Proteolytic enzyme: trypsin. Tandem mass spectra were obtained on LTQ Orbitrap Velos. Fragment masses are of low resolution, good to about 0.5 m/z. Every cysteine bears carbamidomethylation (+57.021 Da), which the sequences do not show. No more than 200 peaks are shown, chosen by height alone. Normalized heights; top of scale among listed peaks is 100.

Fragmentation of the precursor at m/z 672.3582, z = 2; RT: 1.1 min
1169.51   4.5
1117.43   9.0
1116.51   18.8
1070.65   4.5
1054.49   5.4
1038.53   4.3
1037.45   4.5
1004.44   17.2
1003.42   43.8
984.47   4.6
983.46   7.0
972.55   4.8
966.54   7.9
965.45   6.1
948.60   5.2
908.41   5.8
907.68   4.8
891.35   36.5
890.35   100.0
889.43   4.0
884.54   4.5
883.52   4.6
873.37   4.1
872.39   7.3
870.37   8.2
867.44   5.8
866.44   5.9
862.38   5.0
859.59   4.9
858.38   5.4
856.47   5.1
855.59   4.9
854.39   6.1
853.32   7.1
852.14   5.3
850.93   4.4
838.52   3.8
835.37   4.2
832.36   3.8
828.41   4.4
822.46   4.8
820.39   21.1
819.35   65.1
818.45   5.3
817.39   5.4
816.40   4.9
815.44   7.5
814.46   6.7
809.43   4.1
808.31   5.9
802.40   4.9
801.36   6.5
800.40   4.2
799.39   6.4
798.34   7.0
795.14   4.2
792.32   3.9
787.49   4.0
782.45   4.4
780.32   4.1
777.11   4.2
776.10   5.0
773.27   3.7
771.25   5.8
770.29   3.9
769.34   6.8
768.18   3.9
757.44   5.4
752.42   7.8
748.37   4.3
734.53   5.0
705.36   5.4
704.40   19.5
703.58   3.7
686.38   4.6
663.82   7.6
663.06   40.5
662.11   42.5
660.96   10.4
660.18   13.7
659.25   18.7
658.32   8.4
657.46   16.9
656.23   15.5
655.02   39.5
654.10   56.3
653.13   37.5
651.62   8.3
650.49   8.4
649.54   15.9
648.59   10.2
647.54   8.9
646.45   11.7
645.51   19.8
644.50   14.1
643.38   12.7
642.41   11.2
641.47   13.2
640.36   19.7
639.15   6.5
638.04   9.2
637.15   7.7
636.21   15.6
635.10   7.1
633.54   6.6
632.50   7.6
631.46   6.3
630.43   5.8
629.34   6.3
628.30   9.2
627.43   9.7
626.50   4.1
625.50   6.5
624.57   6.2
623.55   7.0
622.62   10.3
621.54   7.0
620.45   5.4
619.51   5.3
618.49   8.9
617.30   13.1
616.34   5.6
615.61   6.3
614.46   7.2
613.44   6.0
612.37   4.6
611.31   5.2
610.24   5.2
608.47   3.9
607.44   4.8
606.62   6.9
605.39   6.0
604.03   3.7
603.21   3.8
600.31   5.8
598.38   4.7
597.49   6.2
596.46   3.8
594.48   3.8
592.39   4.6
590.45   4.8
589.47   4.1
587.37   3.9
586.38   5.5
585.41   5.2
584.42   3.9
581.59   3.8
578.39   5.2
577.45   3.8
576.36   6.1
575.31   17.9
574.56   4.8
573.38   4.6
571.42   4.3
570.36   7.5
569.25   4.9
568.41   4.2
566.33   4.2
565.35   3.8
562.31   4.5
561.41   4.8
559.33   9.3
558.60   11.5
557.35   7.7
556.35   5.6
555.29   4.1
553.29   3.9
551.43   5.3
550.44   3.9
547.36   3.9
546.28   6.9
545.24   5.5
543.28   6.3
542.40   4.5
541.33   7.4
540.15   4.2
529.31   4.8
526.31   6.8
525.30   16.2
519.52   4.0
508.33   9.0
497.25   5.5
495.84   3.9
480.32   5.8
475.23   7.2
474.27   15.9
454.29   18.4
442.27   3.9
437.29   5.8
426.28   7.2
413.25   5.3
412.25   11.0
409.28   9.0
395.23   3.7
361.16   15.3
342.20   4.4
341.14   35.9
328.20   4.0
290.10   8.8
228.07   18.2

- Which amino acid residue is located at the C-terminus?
  Arginine, R.

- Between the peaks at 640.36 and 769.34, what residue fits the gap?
  Gap of 128.98 observed, consistent with residue mass 129.04 for glutamate (E).

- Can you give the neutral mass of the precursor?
  1342.702 Da, from (m/z − 1.00728) × 2.

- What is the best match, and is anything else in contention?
  1. LNLLADETLADR: high, 99%

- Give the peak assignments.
  290.10: y2+, 361.16: y3+, 474.27: y4+, 575.31: y5+, 704.40: y6+, 819.35: y7+, 890.35: y8+, 1003.42: y9+, 1116.51: y10+, 228.07: b2+, 341.14: b3+, 454.29: b4+, 525.30: b5+, 640.36: b6+, 769.34: b7+, 870.37: b8+, 983.46: b9+, 1054.49: b10+, 801.36: y7-H2O+, 872.39: y8-H2O+, 437.29: b4-NH3+, 508.33: b5-NH3+, 965.45: b9-H2O+, 426.28: a4+, 526.31: b5+ iso1, 576.36: y5+ iso1, 705.36: y6+ iso1, 770.29: b7+ iso1, 820.39: y7+ iso1, 891.35: y8+ iso1, 984.47: b9+ iso1, 1004.44: y9+ iso1, 1117.43: y10+ iso1